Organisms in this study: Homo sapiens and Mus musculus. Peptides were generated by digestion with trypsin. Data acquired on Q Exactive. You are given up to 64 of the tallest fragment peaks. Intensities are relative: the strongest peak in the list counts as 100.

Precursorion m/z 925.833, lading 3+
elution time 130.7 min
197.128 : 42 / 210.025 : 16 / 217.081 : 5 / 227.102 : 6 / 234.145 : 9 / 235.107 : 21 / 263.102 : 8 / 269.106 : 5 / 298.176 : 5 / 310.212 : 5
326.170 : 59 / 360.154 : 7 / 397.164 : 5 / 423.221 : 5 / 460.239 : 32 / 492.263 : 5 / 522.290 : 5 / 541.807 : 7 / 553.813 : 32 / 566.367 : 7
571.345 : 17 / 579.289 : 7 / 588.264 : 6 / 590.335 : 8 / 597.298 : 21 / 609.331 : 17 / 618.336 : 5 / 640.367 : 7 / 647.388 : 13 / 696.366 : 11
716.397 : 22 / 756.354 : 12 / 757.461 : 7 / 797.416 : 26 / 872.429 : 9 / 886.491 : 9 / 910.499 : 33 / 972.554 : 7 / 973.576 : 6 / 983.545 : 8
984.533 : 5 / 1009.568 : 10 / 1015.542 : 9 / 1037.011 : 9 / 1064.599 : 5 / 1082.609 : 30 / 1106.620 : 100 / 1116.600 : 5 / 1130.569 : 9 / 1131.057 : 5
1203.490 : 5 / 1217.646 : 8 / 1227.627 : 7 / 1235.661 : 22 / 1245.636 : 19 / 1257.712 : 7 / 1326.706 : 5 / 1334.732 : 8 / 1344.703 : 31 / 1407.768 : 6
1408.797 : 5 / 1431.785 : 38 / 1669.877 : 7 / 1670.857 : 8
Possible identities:
1) DFPVESVKLTEVPVEPVLTVHPESK, probability 99%
Modified residues: none; Formula: C127H203N29O40; Calculated monoisotopic mass: 2774.4742 Da; Share of listed intensity explained: 75%; Bonds covered: 17 of 24; From protein: Pinin (PNN, Q9H307); Location: 529-553; Measured neutral mass: 2774.477 Da; Order not fixed by the main ion series: D1-F2, V4-E5, S6-L9, P22-E23, S24-K25
Peaks accounted for:
197.128 : 42 (internal PV) / 210.025 : 16 (?) / 217.081 : 5 (internal ES) / 227.102 : 6 (internal EP) / 234.145 : 9 (y2) / 235.107 : 21 (a2) / 263.102 : 8 (b2) / 269.106 : 5 (?) / 298.176 : 5 (?) / 310.212 : 5 (internal PVL)
326.170 : 59 (internal PVE) / 360.154 : 7 (b3) / 397.164 : 5 (?) / 423.221 : 5 (internal PVEP) / 460.239 : 32 (y4) / 492.263 : 5 (?) / 522.290 : 5 (internal PVEPV) / 541.807 : 7 (?) / 553.813 : 32 (y10²⁺) / 566.367 : 7 (?)
571.345 : 17 (?) / 579.289 : 7 (y5-H2O) / 588.264 : 6 (b5) / 590.335 : 8 (?) / 597.298 : 21 (y5) / 609.331 : 17 (y11-H2O²⁺) / 618.336 : 5 (y11²⁺) / 640.367 : 7 (internal PVESVK) / 647.388 : 13 (internal PVLTVH) / 696.366 : 11 (y6)
716.397 : 22 (y13²⁺) / 756.354 : 12 (b7-H2O) / 757.461 : 7 (?) / 797.416 : 26 (y7) / 872.429 : 9 (?) / 886.491 : 9 (?) / 910.499 : 33 (y8) / 972.554 : 7 (?) / 973.576 : 6 (?) / 983.545 : 8 (?)
984.533 : 5 (?) / 1009.568 : 10 (y9) / 1015.542 : 9 (b9) / 1037.011 : 9 (?) / 1064.599 : 5 (?) / 1082.609 : 30 (?) / 1106.620 : 100 (y10) / 1116.600 : 5 (b10) / 1130.569 : 9 (?) / 1131.057 : 5 (?)
1203.490 : 5 (?) / 1217.646 : 8 (y11-H2O) / 1227.627 : 7 (b11-H2O) / 1235.661 : 22 (y11) / 1245.636 : 19 (b11) / 1257.712 : 7 (?) / 1326.706 : 5 (?) / 1334.732 : 8 (y12) / 1344.703 : 31 (b12) / 1407.768 : 6 (?)
1408.797 : 5 (?) / 1431.785 : 38 (y13) / 1669.877 : 7 (b15) / 1670.857 : 8 (?)